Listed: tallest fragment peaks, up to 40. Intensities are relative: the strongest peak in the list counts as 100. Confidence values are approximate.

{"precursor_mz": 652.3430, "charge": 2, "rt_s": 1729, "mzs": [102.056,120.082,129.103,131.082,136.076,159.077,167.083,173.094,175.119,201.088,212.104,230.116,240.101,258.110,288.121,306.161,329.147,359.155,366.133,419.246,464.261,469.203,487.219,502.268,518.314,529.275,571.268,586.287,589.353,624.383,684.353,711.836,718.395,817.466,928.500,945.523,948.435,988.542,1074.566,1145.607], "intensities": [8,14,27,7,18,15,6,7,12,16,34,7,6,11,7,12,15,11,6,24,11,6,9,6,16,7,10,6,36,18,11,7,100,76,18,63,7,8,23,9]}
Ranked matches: {"ASAEQVEAVIMR": "confident"}
Error: +8.6 ppm | Matched intensity: 80% | Bonds covered: 10 of 11 | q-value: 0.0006 | Observed mass: 1302.671 Da | Residues whose order the peaks leave open: A1-S2
Identified fragments: imm. E 102.056 | a2 131.082 | b2 159.077 | int. AE-CO 173.094 | y1 175.119 | int. AE 201.088 | b3-H2O 212.104 | b3 230.116 | int. EQ-H2O 240.101 | int. EQ 258.110 | int. SAE 288.121 | y2 306.161 | int. AEQ 329.147 | b4 359.155 | y3 419.246 | y8-H2O^2 464.261 | b5-H2O 469.203 | b5 487.219 | y4 518.314 | y9-NH3^2 529.275 | b6 586.287 | y5 589.353 | y6 718.395 | y7 817.466 | y8-NH3 928.500 | y8 945.523 | y9 1074.566 | y10 1145.607

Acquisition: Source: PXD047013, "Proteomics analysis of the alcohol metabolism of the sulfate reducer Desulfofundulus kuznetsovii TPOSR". Sample source (organism): Desulfofundulus sp. TPOSR. Sample conditions: strain: TPOSR (DSM 110707); genome: GCF_011393055.1; material: cells; treatment: methanol (20 mM) as electron donor; time: mid-exponential phase. Digestion: trypsin. Note that the data were acquired on Orbitrap Exploris 480 with HCD fragmentation.